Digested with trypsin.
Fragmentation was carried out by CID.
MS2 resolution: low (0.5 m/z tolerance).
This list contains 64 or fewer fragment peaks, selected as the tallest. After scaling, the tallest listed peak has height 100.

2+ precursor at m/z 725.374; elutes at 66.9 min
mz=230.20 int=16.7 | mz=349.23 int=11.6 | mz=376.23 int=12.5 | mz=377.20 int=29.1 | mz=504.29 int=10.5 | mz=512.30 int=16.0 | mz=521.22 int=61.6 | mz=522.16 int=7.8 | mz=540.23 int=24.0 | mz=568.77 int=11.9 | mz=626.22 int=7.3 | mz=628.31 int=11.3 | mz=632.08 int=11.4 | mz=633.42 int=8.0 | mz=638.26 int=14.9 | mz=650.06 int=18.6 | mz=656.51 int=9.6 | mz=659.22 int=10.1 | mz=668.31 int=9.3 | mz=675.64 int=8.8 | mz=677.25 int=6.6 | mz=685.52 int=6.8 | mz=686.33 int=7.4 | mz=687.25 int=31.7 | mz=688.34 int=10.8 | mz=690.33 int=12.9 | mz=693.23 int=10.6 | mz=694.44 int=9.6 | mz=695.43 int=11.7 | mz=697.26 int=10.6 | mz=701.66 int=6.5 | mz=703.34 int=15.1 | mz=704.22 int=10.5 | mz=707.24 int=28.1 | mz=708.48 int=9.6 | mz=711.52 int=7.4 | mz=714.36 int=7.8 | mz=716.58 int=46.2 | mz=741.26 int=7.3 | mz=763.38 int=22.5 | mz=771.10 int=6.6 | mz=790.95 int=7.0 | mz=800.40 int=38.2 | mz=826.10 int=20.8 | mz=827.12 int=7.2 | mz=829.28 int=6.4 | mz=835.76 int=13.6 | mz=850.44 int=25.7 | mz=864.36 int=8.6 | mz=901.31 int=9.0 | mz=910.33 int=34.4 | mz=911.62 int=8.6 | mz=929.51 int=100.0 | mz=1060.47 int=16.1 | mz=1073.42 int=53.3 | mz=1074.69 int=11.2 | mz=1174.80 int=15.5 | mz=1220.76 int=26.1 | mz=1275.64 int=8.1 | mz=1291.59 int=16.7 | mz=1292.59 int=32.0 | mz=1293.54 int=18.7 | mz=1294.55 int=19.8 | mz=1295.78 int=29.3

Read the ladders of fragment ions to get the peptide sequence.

Given a precursor m/z of 725.374 and a charge of 2+, the neutral mass equals 1448.733 Da.

y ions in order from the C-terminus, measured from water plus a proton (19.018):
y 521.22: +502.20 = a gap of unknown composition
y 763.38: +242.16 = a gap that may be E + L/I, or N + Q (this step gives no order)
y 910.33: +146.95 = F
y 1073.42: +163.09 = Y
Difference between MH+ and the last y ion: 376.32 = F with the terminal +229.16

The b-ion series, read from the N-terminus, with a start of 1.007 (one proton):
b1 377.20: +376.19 = F with the terminal +229.16
b2 540.23: +163.03 = Y
b3 687.25: +147.02 = F
b4 800.40: +113.15 = L/I
b5 929.51: +129.11 = E
b6 1060.47: +130.96 = M
b8 1275.64: +215.17 = a gap that may be N + T, or Q + S (this step gives no order)
Whole peptide (MH+, less water) minus the last b ion: 156.09 = R

Combined: (+229.16)-FYFLEM{215.17}R. These steps give only the mass of each gap. Leu and Ile weigh the same, so both are written L.

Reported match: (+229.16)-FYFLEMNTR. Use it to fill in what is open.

215.17 = NT (calculated 215.091)
Total: 1448.733 Da calculated, 1448.733 Da from the precursor.

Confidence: 99%
Assigned peaks: 349.23 is a1 | 377.20 is b1 | 512.30 is a2 | 521.22 is y4 | 540.23 is b2 | 659.22 is a3 | 687.25 is b3 | 688.34 is b3 isotope | 716.58 is parent-H2O^2 | 763.38 is y6 | 800.40 is b4 | 910.33 is y7 | 929.51 is b5 | 1060.47 is b6 | 1073.42 is y8 | 1275.64 is b8